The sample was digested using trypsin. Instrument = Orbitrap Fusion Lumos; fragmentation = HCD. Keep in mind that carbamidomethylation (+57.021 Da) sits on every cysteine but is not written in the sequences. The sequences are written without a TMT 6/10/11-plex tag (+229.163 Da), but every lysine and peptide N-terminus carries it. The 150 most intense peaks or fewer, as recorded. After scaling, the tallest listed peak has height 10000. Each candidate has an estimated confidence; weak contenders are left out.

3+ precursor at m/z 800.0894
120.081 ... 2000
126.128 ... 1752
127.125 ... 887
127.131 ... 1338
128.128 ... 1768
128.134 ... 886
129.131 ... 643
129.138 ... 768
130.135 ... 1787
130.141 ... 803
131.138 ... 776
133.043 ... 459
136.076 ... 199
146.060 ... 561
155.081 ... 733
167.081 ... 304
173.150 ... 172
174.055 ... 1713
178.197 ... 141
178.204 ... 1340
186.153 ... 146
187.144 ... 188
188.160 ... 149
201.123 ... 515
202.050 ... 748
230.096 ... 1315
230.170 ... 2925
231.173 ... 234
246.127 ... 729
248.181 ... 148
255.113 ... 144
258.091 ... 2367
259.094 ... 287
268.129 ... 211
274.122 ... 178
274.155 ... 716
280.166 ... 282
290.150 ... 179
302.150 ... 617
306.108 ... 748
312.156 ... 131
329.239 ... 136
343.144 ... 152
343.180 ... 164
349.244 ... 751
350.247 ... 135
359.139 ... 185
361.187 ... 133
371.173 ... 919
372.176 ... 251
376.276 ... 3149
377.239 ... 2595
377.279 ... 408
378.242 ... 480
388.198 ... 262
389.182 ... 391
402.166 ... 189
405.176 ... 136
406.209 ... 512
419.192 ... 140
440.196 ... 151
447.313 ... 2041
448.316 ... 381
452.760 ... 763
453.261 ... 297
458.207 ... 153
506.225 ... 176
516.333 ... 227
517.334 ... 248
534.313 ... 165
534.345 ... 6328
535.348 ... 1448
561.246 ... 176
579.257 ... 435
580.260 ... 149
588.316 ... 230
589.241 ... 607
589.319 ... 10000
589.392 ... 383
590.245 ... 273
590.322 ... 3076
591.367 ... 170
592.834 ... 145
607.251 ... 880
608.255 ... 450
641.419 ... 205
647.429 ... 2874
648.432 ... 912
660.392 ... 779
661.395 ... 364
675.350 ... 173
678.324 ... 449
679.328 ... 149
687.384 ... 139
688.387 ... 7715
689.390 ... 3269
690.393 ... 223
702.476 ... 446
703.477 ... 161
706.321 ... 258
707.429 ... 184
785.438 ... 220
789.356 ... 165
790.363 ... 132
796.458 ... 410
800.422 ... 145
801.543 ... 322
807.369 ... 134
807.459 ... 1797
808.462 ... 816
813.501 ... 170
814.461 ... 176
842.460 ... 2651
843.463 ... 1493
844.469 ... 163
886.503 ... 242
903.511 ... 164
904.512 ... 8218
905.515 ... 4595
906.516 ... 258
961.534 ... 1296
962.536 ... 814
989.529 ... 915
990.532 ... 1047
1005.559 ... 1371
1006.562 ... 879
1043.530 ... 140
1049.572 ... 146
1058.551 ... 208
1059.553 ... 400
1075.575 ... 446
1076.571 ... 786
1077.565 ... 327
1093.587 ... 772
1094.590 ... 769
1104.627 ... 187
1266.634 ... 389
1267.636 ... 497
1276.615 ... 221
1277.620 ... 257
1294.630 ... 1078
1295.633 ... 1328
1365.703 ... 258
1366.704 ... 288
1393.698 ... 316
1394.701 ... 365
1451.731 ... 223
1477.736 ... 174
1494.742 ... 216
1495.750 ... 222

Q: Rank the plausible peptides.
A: FPDVPGFSW[Dioxidation]VTPCISAK, fairly high

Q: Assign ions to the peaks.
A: 376.28 (y1) | 447.31 (y2) | 534.35 (y3) | 647.43 (y4) | 807.46 (y5) | 904.51 (y6) | 452.76 (y6^2+) | 1005.56 (y7) | 1104.63 (y8) | 377.24 (b1) | 589.32 (b3) | 688.39 (b4) | 785.44 (b5) | 842.46 (b6) | 989.53 (b7) | 1076.57 (b8) | 1294.63 (b9) | 1393.70 (b10) | 1494.74 (b11) | 516.33 (y3-H2O) | 886.50 (y6-H2O) | 1058.55 (b8-H2O) | 1276.62 (b9-H2O) | 349.24 (a1) | 660.39 (a4) | 814.46 (a6) | 961.53 (a7) | 1266.63 (a9) | 1365.70 (a10) | 155.08 (internal PG) | 201.12 (internal VT) | 230.10 (internal PC-CO) | 246.13 (internal CI-CO) | 258.09 (internal PC) | 274.12 (internal CI) | 302.15 (internal PGF) | 306.11 (internal SW[Dioxidation]) | 312.16 (internal PDV) | 359.14 (internal TPC) | 371.17 (internal PCI) | 389.18 (internal PGFS) | 405.18 (internal SW[Dioxidation]V) | 419.19 (internal W[Dioxidation]VT) | 458.21 (internal VTPC) | 506.23 (internal SW[Dioxidation]VT) | 607.25 (internal PGFSW[Dioxidation]) | 706.32 (internal PGFSW[Dioxidation]V) | 120.08 (imm(F)) | 133.04 (imm(C(cam))) | 230.17 (whole tag) | 126.13 (reporter ion) | 127.13 (reporter ion) | 127.13 (reporter ion) | 128.13 (reporter ion) | 128.13 (reporter ion) | 129.13 (reporter ion) | 129.14 (reporter ion) | 130.14 (reporter ion) | 130.14 (reporter ion) | 131.14 (reporter ion) | 231.17 (whole tag isotope) | 259.09 (internal PC isotope) | 350.25 (a1 isotope) | 372.18 (internal PCI isotope) | 377.28 (y1 isotope) | 378.24 (b1 isotope) | 448.32 (y2 isotope) | 453.26 (y6^2+ isotope) | 535.35 (y3 isotope) | 590.32 (b3 isotope) | 608.26 (internal PGFSW[Dioxidation] isotope) | 648.43 (y4 isotope) | 661.40 (a4 isotope) | 689.39 (b4 isotope) | 690.39 (b4 2nd isotope) | 808.46 (y5 isotope) | 843.46 (b6 isotope) | 844.47 (b6 2nd isotope) | 905.52 (y6 isotope) | 906.52 (y6 2nd isotope) | 962.54 (a7 isotope) | 990.53 (b7 isotope) | 1006.56 (y7 isotope) | 1077.57 (b8 isotope) | 1267.64 (a9 isotope) | 1277.62 (b9-H2O isotope) | 1295.63 (b9 isotope) | 1366.70 (a10 isotope) | 1394.70 (b10 isotope) | 1495.75 (b11 isotope)

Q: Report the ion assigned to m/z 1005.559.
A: That peak, m/z 1005.559, is y7: the last 7 residues (TPCISAK), charge 1+.